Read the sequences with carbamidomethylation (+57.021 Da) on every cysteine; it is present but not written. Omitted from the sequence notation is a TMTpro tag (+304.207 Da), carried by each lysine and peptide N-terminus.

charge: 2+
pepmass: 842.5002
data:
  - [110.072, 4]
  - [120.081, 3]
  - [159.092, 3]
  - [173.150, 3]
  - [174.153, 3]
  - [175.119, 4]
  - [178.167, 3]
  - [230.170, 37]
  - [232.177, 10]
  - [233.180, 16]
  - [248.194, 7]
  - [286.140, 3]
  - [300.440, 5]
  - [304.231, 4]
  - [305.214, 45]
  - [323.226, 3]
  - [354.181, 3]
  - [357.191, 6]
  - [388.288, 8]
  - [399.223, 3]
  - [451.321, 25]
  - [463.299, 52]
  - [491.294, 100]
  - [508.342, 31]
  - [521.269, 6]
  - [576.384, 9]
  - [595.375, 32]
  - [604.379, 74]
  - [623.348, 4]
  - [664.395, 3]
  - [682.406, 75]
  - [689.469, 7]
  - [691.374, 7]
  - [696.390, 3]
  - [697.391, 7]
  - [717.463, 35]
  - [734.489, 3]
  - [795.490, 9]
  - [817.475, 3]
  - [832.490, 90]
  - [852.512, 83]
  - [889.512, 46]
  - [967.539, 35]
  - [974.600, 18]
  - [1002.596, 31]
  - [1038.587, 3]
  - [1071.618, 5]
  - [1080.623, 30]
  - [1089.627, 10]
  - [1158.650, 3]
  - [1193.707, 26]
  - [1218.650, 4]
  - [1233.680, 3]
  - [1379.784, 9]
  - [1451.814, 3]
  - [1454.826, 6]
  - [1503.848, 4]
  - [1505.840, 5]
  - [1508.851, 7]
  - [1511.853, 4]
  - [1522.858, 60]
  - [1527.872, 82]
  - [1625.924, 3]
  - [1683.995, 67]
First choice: WLLDGISSGK
P(correct): 99%
PTMs: only the fixed ones; Calculated monoisotopic mass: 1682.9853 Da; Mass error: +0.4 ppm; Explained intensity: 74%; Taxon: Homo sapiens; Neutral mass: 1682.986 Da
Marked peaks: y1 451.321, y2 508.342, y3 595.375, y4 682.406, y5 795.490, y6 852.512, y7 967.539, y8 1080.623, y9 1193.707, b1 491.294, b2 604.379, b3 717.463, b4 832.490, b5 889.512, b6 1002.596, b7 1089.627, b9 1233.680, y4-H2O 664.395, b7-H2O 1071.618, b8-H2O 1158.650, a1 463.299, a2 576.384, a3 689.469, a6 974.600, parent 1683.995, LDG internal 286.140, LLDG internal 399.223, imm(W) 159.092, tag ion 305.214

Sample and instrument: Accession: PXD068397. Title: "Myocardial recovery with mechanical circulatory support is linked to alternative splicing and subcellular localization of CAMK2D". Sample: Homo sapiens. Proteins were digested with trypsin. The peptides were measured on Q Exactive HF-X. Note that fragments of known charge are reported as if singly charged.